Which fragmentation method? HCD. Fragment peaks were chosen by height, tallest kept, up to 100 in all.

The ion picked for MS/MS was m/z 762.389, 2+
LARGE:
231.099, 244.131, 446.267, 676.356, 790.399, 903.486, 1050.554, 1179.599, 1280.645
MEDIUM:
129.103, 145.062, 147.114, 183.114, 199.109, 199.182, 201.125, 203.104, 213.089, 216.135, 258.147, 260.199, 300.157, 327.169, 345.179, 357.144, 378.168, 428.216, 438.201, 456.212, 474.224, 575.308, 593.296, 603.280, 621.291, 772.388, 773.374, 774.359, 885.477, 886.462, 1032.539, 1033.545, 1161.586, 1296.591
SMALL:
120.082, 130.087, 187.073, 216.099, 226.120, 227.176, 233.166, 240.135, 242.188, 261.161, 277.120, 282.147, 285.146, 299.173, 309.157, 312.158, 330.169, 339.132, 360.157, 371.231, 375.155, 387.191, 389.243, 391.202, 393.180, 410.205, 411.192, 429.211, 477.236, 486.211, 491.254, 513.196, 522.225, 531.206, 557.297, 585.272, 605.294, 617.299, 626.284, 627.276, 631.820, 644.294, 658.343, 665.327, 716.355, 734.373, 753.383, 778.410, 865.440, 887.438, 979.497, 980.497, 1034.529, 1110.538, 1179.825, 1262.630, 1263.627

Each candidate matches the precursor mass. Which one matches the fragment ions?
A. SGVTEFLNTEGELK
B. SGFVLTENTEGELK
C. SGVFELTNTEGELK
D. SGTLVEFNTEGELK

A - SGVTEFLNTEGELK. The matched b and y ions number 17 for A, 10 for B, 12 for C and 9 for D.

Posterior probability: 99%
Interpreted peaks: 120.082 is immonium F; 129.103 is y1-18; 130.087 is y1-17; 145.062 is b2; 147.114 is y1; 183.114 is VT-18 internal; 187.073 is EG internal; 201.125 is VT internal; 203.104 is TE-28 internal; 213.089 is TE-18 internal; 216.099 is NT internal; 216.135 is a3; 226.120 is b3-18; 231.099 is TE internal; 233.166 is FL-28 internal; 240.135 is GVT-18 internal; 242.188 is y2-18; 244.131 is b3; 258.147 is GVT internal; 260.199 is y2; 261.161 is FL internal; 277.120 is EF internal; 282.147 is GEL-18 internal; 300.157 is GEL internal; 312.158 is VTE-18 internal; 327.169 is b4-18; 330.169 is VTE internal; 345.179 is b4; 360.157 is TEF-18 internal; 371.231 is y3-18; 378.168 is TEF internal; 387.191 is y7-17^2+; 389.243 is y3; 446.267 is y4; 456.212 is b5-18; 474.224 is b5; 477.236 is VTEF internal; 491.254 is TEFL internal; 557.297 is y5-18; 575.308 is y5; 593.296 is a6; 603.280 is b6-18; 621.291 is b6; 631.820 is y11-18^2+; 658.343 is y6-18; 676.356 is y6; 734.373 is b7; 753.383 is p-18^2+; 772.388 is y7-18; 773.374 is y7-17; 790.399 is y7; 885.477 is y8-18; 886.462 is y8-17; 903.486 is y8; 1032.539 is y9-18; 1050.554 is y9; 1161.586 is y10-18; 1179.599 is y10; 1262.630 is y11-18; 1263.627 is y11-17; 1280.645 is y11